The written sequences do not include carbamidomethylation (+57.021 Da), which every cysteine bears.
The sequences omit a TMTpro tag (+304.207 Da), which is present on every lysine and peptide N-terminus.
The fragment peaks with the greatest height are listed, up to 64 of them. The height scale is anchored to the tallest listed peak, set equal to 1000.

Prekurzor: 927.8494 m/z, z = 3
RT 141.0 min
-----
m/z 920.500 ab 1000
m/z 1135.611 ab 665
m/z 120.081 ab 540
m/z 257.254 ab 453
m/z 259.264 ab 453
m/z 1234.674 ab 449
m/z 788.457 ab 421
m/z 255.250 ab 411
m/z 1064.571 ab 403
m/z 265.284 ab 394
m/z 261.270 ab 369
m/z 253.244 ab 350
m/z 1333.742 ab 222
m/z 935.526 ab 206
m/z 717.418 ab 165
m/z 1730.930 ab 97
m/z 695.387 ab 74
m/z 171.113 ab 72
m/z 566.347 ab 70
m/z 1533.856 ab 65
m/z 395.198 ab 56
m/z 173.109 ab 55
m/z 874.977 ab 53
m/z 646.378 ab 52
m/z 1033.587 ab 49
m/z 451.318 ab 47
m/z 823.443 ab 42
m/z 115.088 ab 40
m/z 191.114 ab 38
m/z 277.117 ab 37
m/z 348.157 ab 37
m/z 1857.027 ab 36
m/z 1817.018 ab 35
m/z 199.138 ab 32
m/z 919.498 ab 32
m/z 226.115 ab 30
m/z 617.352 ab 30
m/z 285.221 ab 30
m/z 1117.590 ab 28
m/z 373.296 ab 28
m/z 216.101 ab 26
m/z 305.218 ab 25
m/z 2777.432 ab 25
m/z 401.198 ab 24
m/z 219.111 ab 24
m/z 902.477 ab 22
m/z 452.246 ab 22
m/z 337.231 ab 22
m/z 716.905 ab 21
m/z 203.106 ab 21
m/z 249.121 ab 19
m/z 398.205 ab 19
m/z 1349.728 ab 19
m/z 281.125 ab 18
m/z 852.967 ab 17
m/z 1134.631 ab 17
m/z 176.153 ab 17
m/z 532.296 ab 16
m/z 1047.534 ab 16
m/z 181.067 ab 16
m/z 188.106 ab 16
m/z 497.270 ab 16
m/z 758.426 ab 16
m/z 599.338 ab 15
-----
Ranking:
1) INNAAFEAVVVTNTIPQEDK, probability 99%
Chemical formula: C111[13C]14H203N27[15N]4O39; Precursor error: +2.1 ppm; Intensity explained: 60%; Cleavages seen: 17 of 19; Source protein: Ribose-phosphate pyrophosphokinase 2 (Prps2, A0A9J7JS90); Order not shown by the fragments: I1-N3
Peaks accounted for: 120.081 is imm F, 171.113 is int AV, 219.111 is int AF, 249.121 is int FE-CO, 277.117 is int FE, 348.157 is int AFE, 451.318 is y1, 452.246 is y5-NH3(2+), 566.347 is y2, 646.378 is b3, 695.387 is y3, 717.418 is b4, 788.457 is b5, 823.443 is y4, 902.477 is y5-H2O, 920.500 is y5, 935.526 is b6, 1033.587 is y6, 1047.534 is b7-NH3, 1064.571 is b7, 1117.590 is b8-H2O, 1134.631 is y7, 1135.611 is b8, 1234.674 is b9, 1333.742 is b10, 1349.728 is y9, 1533.856 is b12, 1730.930 is b14-H2O

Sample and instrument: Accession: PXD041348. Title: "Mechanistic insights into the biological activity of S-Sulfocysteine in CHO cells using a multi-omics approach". The sample was obtained from Cricetulus griseus. Sample details: run type: fraction series; strain: CHO-K1 GS; material: cells; extract: tryptic peptides, high pH reversed-phase fraction; fraction: fraction 3. Digest: trypsin. Instrument = timsTOF Pro.